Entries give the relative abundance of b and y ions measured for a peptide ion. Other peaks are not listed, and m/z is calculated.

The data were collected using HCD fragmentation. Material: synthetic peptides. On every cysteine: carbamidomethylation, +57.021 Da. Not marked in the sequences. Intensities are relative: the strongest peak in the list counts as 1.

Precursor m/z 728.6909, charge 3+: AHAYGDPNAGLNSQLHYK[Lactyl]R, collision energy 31
BEGIN PEAKS
175.119 (0.44) = y1+
209.103 (1.00) = b2+
280.140 (0.33) = b3+
308.130 (0.01) = b6++
338.182 (0.03) = y4++
356.656 (0.03) = b7++
375.235 (0.15) = y2+
394.724 (0.01) = y5++
413.678 (0.07) = b8++
443.204 (0.05) = b4+
458.754 (0.02) = y6++
477.707 (0.03) = b10++
500.225 (0.07) = b5+
502.270 (0.17) = y7++
538.298 (0.17) = y3+
559.291 (0.05) = y8++
591.270 (0.02) = b12++
615.252 (0.20) = b6+
644.344 (0.01) = y10++
675.357 (0.19) = y4+
679.862 (0.04) = y11++
698.816 (0.01) = b14++
712.305 (0.01) = b7+
736.884 (0.07) = y12++
785.410 (0.39) = y13++
788.441 (0.13) = y5+
823.887 (0.05) = b16++
826.348 (0.06) = b8+
842.924 (0.02) = y14++
871.434 (0.01) = y15++
897.385 (0.01) = b9+
905.419 (0.01) = b17++
916.500 (0.04) = y6+
952.966 (0.10) = y16++
954.406 (0.07) = b10+
988.485 (0.15) = y17++
1005.477 (0.01) = b18++
1067.490 (0.02) = b11+
1117.575 (0.14) = y8+
1181.533 (0.05) = b12+
1230.659 (0.04) = y9+
1268.565 (0.01) = b13+
1287.680 (0.11) = y10+
1358.718 (0.08) = y11+
1396.624 (0.01) = b14+
1472.760 (0.01) = y12+
END PEAKS

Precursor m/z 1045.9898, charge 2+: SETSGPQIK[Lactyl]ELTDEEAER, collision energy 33
BEGIN PEAKS
175.119 (0.23) = y1+
217.082 (0.10) = b2+
304.162 (0.04) = y2+
318.130 (0.05) = b3+
375.199 (0.08) = y3+
504.241 (0.09) = y4+
633.284 (0.23) = y5+
687.294 (0.05) = b7+
748.311 (0.17) = y6+
800.378 (0.04) = b8+
815.402 (0.22) = y13++
849.358 (0.30) = y7+
962.443 (0.38) = y8+
1000.495 (0.05) = b9+
1091.485 (0.56) = y9+
1291.601 (1.00) = y10+
1404.685 (0.37) = y11+
1532.744 (0.06) = y12+
1629.797 (0.20) = y13+
1686.818 (0.10) = y14+
1773.850 (0.04) = y15+
END PEAKS

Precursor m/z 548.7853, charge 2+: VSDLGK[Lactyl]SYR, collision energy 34
BEGIN PEAKS
175.119 (0.27) = y1+
187.108 (0.21) = b2+
302.135 (0.25) = b3+
338.182 (0.06) = y2+
398.222 (0.04) = y6++
425.214 (0.19) = y3+
499.251 (0.03) = y8++
625.330 (0.15) = y4+
682.352 (1.00) = y5+
795.436 (0.50) = y6+
910.463 (0.76) = y7+
997.495 (0.86) = y8+
END PEAKS

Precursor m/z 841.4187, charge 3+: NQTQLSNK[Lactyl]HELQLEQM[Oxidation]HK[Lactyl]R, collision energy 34
BEGIN PEAKS
175.119 (1.00) = y1+
243.109 (0.52) = b2+
344.156 (0.11) = b3+
375.235 (0.10) = y2+
512.294 (0.14) = y3+
562.278 (0.66) = b9++
787.388 (0.15) = y5+
916.431 (0.12) = y6+
925.963 (0.13) = y13++
969.479 (0.12) = y14++
1029.515 (0.13) = y7+
1140.574 (0.29) = y17++
1157.573 (0.12) = y8+
END PEAKS

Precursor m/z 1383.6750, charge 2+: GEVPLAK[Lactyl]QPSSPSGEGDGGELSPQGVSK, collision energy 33
BEGIN PEAKS
567.314 (0.33) = b6+
615.346 (1.00) = y6+
767.430 (0.38) = b7+
815.462 (0.31) = y8+
895.488 (0.46) = b8+
1058.548 (0.54) = y11+
1600.745 (0.43) = y17+
1871.862 (0.75) = y20+
END PEAKS

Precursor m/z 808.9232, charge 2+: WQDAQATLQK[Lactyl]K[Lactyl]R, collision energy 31
BEGIN PEAKS
175.119 (0.38) = y1+
315.145 (0.66) = b2+
375.235 (0.20) = y2+
430.172 (0.31) = b3+
459.274 (0.01) = y6++
494.793 (0.01) = y7++
501.209 (0.13) = b4+
558.822 (0.02) = y8++
575.351 (0.26) = y3+
594.341 (0.01) = y9++
629.268 (0.03) = b5+
700.305 (0.03) = b6+
703.410 (0.40) = y4+
715.884 (0.01) = y11++
721.867 (0.01) = b11++
816.494 (0.38) = y5+
914.437 (0.03) = b8+
917.541 (0.62) = y6+
988.579 (0.82) = y7+
1116.637 (0.52) = y8+
1187.674 (0.34) = y9+
1302.701 (1.00) = y10+
1430.760 (0.10) = y11+
1442.727 (0.01) = b11+
END PEAKS

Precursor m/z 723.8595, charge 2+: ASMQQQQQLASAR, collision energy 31
BEGIN PEAKS
159.076 (0.16) = b2+
175.119 (0.36) = y1+
246.156 (0.30) = y2+
290.117 (0.10) = b3+
323.188 (0.01) = y6++
333.188 (0.89) = y3+
404.225 (0.86) = y4+
418.175 (0.24) = b4+
515.275 (0.03) = y9++
517.309 (0.56) = y5+
546.234 (0.14) = b5+
579.305 (0.04) = y10++
644.825 (0.03) = y11++
645.368 (0.58) = y6+
674.293 (0.10) = b6+
688.341 (0.01) = y12++
773.426 (0.83) = y7+
802.351 (0.03) = b7+
901.485 (1.00) = y8+
930.410 (0.03) = b8+
1029.544 (0.85) = y9+
1043.494 (0.02) = b9+
1114.531 (0.01) = b10+
1157.602 (0.26) = y10+
1201.563 (0.01) = b11+
1272.600 (0.01) = b12+
1288.643 (0.04) = y11+
1375.675 (0.01) = y12+
END PEAKS

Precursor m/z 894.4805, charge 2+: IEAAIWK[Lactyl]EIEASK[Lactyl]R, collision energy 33
BEGIN PEAKS
175.119 (0.53) = y1+
243.134 (0.38) = b2+
314.171 (0.34) = b3+
385.208 (0.32) = b4+
462.267 (0.10) = y3+
533.304 (0.18) = y4+
662.347 (0.22) = y5+
775.431 (0.10) = y6+
904.473 (0.50) = y7+
1104.589 (0.51) = y8+
1290.669 (1.00) = y9+
1403.753 (0.30) = y10+
1545.827 (0.12) = y12+
END PEAKS

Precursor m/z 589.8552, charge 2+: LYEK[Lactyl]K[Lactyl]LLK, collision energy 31
BEGIN PEAKS
147.113 (0.54) = y1+
260.197 (0.20) = y2+
277.155 (0.30) = b2+
373.281 (0.14) = y3+
387.260 (0.02) = y5++
406.197 (0.04) = b3+
451.781 (0.02) = y6++
533.313 (0.19) = y7++
573.397 (0.29) = y4+
606.313 (0.04) = b4+
773.513 (0.37) = y5+
806.429 (0.06) = b5+
902.556 (1.00) = y6+
919.513 (0.05) = b6+
1032.598 (0.01) = b7+
1065.619 (0.43) = y7+
END PEAKS